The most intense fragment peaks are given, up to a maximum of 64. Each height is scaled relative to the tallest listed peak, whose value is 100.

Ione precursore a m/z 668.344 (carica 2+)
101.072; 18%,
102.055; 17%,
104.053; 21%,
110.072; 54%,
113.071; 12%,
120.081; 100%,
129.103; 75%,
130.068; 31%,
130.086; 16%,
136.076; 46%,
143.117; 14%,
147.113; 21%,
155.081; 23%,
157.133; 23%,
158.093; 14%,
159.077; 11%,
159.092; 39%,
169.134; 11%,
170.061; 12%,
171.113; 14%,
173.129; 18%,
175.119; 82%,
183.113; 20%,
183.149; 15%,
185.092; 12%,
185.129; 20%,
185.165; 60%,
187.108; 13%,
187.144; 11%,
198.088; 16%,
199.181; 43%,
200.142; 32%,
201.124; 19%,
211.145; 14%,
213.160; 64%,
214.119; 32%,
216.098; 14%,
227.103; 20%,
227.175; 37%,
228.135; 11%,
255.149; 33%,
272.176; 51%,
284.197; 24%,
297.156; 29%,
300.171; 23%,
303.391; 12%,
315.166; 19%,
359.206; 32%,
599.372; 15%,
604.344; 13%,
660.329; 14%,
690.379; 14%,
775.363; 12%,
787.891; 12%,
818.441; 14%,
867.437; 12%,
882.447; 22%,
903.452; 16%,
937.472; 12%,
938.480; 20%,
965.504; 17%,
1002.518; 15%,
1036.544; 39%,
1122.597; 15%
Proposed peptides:
  WLAFQTVVSER, probability 0.90
Molecular formula: C62H94N16O17
Intensity explained: 27%
Backbone bonds with an ion: 5 of 10
Source protein: Spectrin beta chain (SPTB, A0ABI8ABE0)
Residues: 936-946
Protein's organism: Felis catus
Assignments:
* 101.072 = imm(Q)
* 102.055 = imm(E)
* 120.081 = imm(F)
* 158.093 = y1-NH3
* 159.092 = imm(W)
* 175.119 = y1
* 272.176 = a2
* 300.171 = b2
* 690.379 = y6
* 818.441 = y7
* 965.504 = y8
* 1036.544 = y9

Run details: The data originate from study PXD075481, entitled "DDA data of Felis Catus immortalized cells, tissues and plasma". Derived from Felis catus. The peptides come from proteins digested with trypsin. Spectra were recorded on Q Exactive HF using HCD fragmentation.